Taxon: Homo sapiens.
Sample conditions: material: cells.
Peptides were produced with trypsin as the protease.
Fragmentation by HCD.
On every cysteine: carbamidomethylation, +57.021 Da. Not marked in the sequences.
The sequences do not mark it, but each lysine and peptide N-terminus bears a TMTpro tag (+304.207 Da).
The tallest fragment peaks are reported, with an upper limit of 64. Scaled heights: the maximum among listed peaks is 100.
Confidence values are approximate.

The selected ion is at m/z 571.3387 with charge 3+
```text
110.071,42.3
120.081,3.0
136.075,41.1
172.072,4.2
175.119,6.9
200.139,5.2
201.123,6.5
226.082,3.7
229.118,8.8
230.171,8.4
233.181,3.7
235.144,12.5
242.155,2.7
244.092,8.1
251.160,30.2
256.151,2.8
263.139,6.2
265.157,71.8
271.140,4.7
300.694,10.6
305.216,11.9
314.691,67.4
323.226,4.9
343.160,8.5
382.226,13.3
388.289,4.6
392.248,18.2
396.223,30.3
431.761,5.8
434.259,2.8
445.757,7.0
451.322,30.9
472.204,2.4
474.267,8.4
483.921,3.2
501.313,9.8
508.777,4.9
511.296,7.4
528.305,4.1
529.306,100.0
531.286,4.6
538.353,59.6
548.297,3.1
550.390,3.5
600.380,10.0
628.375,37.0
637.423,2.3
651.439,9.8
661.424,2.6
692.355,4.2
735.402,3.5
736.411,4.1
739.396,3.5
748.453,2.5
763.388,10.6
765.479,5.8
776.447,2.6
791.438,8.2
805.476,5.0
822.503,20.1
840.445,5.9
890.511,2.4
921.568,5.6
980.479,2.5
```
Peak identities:
ion	m/z
immonium H	110.071
immonium Y	136.075
int. GN	172.072
int. IS	201.123
int. VY-CO	235.144
b2-H2O 2+	256.151
int. VY	263.139
b2 2+	265.157
int. VGN	271.140
cleaved tag	305.216
b3 2+	314.691
b1	392.248
b4 2+	396.223
b5 2+	445.757
y1	451.322
b6 2+	474.267
a2	501.313
b2-H2O	511.296
b2	529.306
b7 2+	531.286
y2	538.353
a3	600.380
b3	628.375
y3	651.439
y4-NH3	748.453
y4	765.479
b4	791.438
y5-NH3	805.476
y5	822.503
b5	890.511
y6	921.568
Candidate sequences:
1) SHVYVGNISK, very strong
Mods: only the fixed ones | Chemical formula: C65[13C]14H128N16[15N]4O21 | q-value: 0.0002 | Protein match: Little elongation complex subunit 1 (ICE1, Q9Y2F5) | Protein positions: 1935-1944 | Species: Homo sapiens